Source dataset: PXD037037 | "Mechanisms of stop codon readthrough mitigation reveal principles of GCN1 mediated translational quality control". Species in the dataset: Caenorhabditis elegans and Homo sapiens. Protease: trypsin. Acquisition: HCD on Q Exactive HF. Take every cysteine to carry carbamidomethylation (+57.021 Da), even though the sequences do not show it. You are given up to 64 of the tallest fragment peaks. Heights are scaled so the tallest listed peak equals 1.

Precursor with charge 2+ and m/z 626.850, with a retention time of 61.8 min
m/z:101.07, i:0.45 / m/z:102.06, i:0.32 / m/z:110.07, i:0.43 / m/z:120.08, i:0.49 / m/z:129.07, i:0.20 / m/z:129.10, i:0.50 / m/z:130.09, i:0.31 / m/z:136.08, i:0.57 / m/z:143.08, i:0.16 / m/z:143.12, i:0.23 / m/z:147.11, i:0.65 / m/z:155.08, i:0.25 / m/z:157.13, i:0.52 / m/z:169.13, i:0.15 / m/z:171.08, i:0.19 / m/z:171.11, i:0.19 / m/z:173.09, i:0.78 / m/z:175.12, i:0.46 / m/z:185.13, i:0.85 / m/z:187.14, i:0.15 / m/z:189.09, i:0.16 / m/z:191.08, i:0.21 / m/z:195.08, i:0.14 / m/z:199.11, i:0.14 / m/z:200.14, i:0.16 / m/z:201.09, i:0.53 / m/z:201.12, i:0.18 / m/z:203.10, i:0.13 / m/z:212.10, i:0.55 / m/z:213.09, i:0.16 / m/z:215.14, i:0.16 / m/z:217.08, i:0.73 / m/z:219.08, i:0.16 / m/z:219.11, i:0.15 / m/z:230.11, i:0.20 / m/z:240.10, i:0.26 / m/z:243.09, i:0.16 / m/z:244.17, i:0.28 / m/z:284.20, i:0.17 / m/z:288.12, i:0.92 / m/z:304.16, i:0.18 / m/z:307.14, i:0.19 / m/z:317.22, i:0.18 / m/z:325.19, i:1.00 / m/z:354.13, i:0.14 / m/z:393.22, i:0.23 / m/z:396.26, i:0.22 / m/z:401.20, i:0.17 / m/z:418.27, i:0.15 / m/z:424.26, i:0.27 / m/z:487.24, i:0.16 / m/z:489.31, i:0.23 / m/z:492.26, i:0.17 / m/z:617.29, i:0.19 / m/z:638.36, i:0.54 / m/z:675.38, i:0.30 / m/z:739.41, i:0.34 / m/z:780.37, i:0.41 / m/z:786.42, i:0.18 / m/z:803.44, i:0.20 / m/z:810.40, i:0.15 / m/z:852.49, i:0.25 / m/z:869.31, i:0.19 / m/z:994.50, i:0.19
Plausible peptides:
* TDALLTPGSHIK [near certain, 99%]
Mods: none
Calculated mass: 1251.6823 Da
Share of listed intensity explained: 26%
Backbone bonds with an ion: 6 of 11
Order taken from the database: T1-D2, P7-I11
Ion assignments: 288.12 (b3), 217.08 (b2), 147.11 (y1), 638.36 (y6), 129.10 (y1-H2O), 110.07 (immonium H), 739.41 (y7), 130.09 (y1-NH3), 852.49 (y8), 401.20 (b4), 492.26 (int PGSHI), 189.09 (a2)